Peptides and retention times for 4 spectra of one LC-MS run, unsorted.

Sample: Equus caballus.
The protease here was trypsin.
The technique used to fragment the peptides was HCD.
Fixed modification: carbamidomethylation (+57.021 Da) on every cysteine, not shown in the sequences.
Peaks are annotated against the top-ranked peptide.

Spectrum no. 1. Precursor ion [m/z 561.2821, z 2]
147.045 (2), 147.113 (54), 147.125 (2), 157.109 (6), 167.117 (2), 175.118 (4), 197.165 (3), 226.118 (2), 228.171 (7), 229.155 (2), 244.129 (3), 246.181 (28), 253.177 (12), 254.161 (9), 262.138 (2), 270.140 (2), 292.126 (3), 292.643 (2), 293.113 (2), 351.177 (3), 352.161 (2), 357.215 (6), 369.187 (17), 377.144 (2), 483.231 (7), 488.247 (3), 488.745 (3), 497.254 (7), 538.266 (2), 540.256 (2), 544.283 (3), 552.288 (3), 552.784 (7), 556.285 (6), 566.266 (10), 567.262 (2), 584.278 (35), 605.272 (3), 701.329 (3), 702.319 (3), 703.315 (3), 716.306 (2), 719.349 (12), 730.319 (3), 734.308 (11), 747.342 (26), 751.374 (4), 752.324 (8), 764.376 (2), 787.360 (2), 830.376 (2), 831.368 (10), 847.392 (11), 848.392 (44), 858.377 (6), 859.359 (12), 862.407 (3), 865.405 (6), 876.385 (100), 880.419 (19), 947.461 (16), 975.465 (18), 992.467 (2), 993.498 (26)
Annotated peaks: y1 (147.113), y2-18 (228.171), y2-17 (229.155), y2 (246.181), b2 (254.161), b5(2+) (292.643), internal YE (293.113), b3-18 (351.177), b3-17 (352.161), y3-18 (357.215), b3 (369.187), b4 (483.231), a5 (556.285), b5-18 (566.266), b5 (584.278), a6 (719.349), b6-17 (730.319), b6 (747.342), a7 (848.392), b7-18 (858.377), b7-17 (859.359), b7 (876.385)
Ranked matches:
1) RPDNTYEVK [confident, 99%]
Retention time: 21.4 min

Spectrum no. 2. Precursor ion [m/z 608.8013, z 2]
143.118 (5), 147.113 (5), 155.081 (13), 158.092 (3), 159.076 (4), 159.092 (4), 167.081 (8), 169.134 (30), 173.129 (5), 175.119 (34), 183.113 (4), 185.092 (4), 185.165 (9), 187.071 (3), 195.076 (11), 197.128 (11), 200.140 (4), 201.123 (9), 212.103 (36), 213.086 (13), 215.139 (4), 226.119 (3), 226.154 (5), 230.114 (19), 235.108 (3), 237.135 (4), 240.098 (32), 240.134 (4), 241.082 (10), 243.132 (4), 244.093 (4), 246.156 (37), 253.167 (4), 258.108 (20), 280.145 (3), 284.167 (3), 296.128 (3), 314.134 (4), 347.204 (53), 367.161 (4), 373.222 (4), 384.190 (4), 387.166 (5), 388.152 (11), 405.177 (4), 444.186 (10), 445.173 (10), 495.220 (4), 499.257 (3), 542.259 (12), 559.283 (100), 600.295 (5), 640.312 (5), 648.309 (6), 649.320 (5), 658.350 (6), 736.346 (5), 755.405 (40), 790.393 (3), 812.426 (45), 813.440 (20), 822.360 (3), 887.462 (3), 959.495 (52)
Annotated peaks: internal GP (155.081), y1-17 (158.092), internal PV-28 (169.134), y1 (175.119), internal PD-28 (185.092), internal PV (197.128), internal PD (213.086), a2 (230.114), b2-18 (240.098), b2-17 (241.082), y2 (246.156), b2 (258.108), y5(2+) (280.145), internal PDT (314.134), y3 (347.204), b3-18 (387.166), b3-17 (388.152), b3 (405.177), b4-18 (444.186), b4-17 (445.173), y5-17 (542.259), y5 (559.283), b6-18 (640.312), y6 (658.350), y7 (755.405), y8 (812.426), y9 (959.495)
Ranked matches:
1) QEFGPVPDTAR [confident, 99%]
Retention time: 46.3 min

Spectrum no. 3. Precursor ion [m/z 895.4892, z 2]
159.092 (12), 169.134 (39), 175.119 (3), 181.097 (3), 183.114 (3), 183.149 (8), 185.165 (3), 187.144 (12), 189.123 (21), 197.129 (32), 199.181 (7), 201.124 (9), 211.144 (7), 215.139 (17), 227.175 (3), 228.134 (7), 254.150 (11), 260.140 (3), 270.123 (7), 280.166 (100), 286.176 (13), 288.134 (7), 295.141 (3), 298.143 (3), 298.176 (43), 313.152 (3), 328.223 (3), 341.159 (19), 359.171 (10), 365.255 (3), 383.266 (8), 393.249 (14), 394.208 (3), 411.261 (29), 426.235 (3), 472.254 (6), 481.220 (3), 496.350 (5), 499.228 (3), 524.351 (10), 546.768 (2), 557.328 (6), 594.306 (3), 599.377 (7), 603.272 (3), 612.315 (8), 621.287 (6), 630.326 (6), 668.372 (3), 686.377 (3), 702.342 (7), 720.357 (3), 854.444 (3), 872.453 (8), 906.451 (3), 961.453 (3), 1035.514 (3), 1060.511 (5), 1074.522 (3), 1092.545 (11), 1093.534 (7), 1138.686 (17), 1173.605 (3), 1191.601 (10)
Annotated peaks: imm. W (159.092), y2 (189.123), internal GVP (254.150), a2 (260.140), b2-18 (270.123), internal PVT-18 (280.166), internal TAI (286.176), b2 (288.134), internal PVT (298.176), internal TLI (328.223), b3-18 (341.159), b3 (359.171), internal PVTL (411.261), b4 (472.254), y6 (599.377), b6-18 (612.315), b6 (630.326), b8-18 (854.444), b8 (872.453), b9 (1035.514), b10-18 (1074.522), b10 (1092.545), b11-18 (1173.605), b11 (1191.601)
Ranked matches:
1) WTAISALEYGVPVTLIG [confident, 99%]
Retention time: 106.5 min

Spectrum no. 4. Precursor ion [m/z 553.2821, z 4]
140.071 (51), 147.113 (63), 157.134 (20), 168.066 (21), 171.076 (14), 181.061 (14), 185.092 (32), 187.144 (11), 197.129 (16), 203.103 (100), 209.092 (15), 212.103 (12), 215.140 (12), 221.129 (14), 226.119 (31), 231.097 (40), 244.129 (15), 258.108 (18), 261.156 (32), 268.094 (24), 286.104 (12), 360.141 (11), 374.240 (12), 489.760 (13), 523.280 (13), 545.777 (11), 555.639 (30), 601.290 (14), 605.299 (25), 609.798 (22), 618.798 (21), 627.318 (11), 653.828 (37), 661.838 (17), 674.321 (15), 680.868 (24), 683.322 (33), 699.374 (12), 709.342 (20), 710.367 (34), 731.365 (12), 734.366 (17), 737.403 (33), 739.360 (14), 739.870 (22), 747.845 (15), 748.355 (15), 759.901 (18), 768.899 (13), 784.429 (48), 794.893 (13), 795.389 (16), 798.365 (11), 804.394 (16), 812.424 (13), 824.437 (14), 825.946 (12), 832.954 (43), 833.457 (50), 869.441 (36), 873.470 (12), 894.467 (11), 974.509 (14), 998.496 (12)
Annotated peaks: y1 (147.113), a2 (203.103), b2 (231.097), y2-17 (244.129), y2 (261.156), b3 (360.141), y3 (374.240), b11-18(2+) (609.798), b11(2+) (618.798), y13(2+) (734.366), b14(2+) (798.365), y14(2+) (812.424), y15(2+) (869.441), y7 (873.470), y8 (974.509)
Ranked matches:
1) TEELNREVAGHTEQ[+0.9840]LQINK [probable, 85%]
2) TEELNREVAGHTEQLQ[+0.9840]INK [unlikely, 10%]
These differ only in where the modification sits.
Retention time: 48.7 min